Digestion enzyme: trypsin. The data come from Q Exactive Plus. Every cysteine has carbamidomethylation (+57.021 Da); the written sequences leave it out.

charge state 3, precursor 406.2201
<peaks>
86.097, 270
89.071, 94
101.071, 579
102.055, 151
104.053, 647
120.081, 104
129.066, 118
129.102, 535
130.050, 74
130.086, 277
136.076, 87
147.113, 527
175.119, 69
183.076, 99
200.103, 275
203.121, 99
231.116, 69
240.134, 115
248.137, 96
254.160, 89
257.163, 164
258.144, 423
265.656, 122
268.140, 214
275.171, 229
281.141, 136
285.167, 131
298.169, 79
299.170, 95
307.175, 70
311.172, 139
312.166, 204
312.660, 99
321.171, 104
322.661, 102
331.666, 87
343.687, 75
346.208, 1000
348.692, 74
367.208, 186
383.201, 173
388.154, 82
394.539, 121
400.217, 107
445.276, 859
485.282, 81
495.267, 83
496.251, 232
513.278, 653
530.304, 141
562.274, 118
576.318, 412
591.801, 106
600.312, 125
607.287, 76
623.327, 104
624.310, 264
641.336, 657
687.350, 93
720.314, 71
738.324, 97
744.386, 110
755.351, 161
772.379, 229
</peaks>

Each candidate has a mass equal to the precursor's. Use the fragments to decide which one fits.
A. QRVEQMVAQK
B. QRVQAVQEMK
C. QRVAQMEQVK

A, that is, QRVEQMVAQK. Matched b and y ions stand at 10 for A, 2 for B and 2 for C.

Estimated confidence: near certain, 99%
Peaks accounted for: 147.113 y1; 275.171 y2; 346.208 y3; 445.276 y4; 576.318 y5; 285.167 b2; 513.278 b4; 641.336 b5; 321.171 b5^2+; 772.379 b6; 129.102 y1-H2O; 130.086 y1-NH3; 257.163 y2-H2O; 258.144 y2-NH3; 687.350 y6-NH3; 268.140 b2-NH3; 367.208 b3-NH3; 495.267 b4-H2O; 496.251 b4-NH3; 248.137 b4-H2O^2+; 623.327 b5-H2O; 624.310 b5-NH3; 312.166 b5-H2O^2+; 312.660 b5-NH3^2+; 755.351 b6-NH3; 101.071 a1; 485.282 a4; 744.386 a6; 400.217 p-H2O^3+; 200.103 int AQ; 203.121 int MV-CO; 231.116 int MV; 299.170 int VAQ; 102.055 immonium E; 104.053 immonium M